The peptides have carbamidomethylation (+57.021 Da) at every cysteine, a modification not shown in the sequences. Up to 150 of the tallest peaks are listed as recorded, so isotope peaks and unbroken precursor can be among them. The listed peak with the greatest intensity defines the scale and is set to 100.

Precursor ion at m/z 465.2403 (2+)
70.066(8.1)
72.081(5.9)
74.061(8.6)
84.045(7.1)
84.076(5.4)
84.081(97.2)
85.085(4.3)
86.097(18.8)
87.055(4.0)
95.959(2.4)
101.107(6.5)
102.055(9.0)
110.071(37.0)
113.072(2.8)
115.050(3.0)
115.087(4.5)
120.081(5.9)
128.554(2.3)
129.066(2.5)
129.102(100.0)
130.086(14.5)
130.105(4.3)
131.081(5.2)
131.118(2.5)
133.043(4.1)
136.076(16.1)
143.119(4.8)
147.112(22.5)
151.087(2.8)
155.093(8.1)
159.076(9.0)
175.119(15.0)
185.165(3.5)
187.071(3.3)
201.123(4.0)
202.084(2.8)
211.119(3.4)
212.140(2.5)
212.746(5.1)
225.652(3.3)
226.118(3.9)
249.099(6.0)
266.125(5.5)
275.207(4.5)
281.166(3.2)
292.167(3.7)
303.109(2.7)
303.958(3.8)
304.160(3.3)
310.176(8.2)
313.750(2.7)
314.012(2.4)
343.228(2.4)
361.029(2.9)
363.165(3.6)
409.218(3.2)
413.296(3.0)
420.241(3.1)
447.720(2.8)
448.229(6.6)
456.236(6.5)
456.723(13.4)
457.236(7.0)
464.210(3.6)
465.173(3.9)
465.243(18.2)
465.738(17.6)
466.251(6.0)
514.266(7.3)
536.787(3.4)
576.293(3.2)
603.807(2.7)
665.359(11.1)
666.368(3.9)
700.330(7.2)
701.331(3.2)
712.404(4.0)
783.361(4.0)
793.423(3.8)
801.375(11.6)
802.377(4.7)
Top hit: KTGEGFYK [99%]
Modifications: none
Elemental formula: C43H64N10O13
Theoretical neutral mass: 928.4654 Da
Precursor error: +0.7 ppm
Intensity explained: 54%
Protein match: Hydroxyacyl-coenzyme A dehydrogenase, mitochondrial (Hadh, Q61425)
Species: Mus musculus
Residues the ladder does not order: G3-E4
Matched peaks: 147.112 = y(1)+, 310.176 = y(2)+, 457.236 = y(3)+, 514.266 = y(4)+, 700.330 = y(6)+, 801.375 = y(7)+, 783.361 = b(7)+, 129.102 = y(1)-H2O+, 130.086 = y(1)-NH3+, 292.167 = y(2)-H2O+, 212.140 = b(2)-H2O+, 101.107 = a(1)+, 456.236 = parent-H2O++, 456.723 = parent-NH3++, 74.061 = imm(T), 84.045 = imm(E-H2O), 84.081 = imm(K-NH3), 102.055 = imm(E), 120.081 = imm(F), 136.076 = imm(Y), 85.085 = imm(K-NH3) isotope, 130.105 = y(1)-H2O+ isotope, 701.331 = y(6)+ isotope, 802.377 = y(7)+ isotope

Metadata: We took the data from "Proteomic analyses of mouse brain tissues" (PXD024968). The sample material stems from Mus musculus. The enzyme used for digestion was trypsin. Measured on Q Exactive HF (HCD).